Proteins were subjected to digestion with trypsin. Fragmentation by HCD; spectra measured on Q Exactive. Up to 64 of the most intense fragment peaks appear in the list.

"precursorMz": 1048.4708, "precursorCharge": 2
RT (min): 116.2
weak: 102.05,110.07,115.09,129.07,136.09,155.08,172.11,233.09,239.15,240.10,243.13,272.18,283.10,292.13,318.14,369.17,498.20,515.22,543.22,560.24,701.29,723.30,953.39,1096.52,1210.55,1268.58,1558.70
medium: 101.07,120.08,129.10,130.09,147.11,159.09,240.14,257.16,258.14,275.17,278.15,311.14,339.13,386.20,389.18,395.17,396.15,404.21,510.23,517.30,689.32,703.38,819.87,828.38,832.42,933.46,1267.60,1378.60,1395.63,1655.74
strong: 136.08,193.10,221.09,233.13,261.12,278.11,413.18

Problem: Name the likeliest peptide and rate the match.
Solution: GYGYPYQGNYTEWLEQK [99%]

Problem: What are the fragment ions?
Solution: {"101.07": "imm Q", "102.05": "imm E", "129.10": "y1-H2O", "130.09": "y1-NH3", "136.08": "imm Y", "147.11": "y1", "159.09": "imm W", "193.10": "a2", "221.09": "b2", "233.13": "int. YP-CO", "243.13": "int. LE", "257.16": "y2-H2O", "258.14": "y2-NH3", "261.12": "int. YP", "275.17": "y2", "278.11": "b3", "292.13": "int. YQ", "318.14": "int. GYP", "386.20": "y3-H2O", "389.18": "int. PYQ", "404.21": "y3", "517.30": "y4", "560.24": "int. PYQGN", "689.32": "y11-H2O++", "701.29": "b6", "703.38": "y5", "723.30": "int. PYQGNY", "819.87": "y13-NH3++", "828.38": "y13++", "832.42": "y6", "933.46": "y7", "1096.52": "y8", "1267.60": "y10", "1395.63": "y11", "1558.70": "y12", "1655.74": "y13"}

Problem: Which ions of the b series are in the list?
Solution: b2, b3 and b6.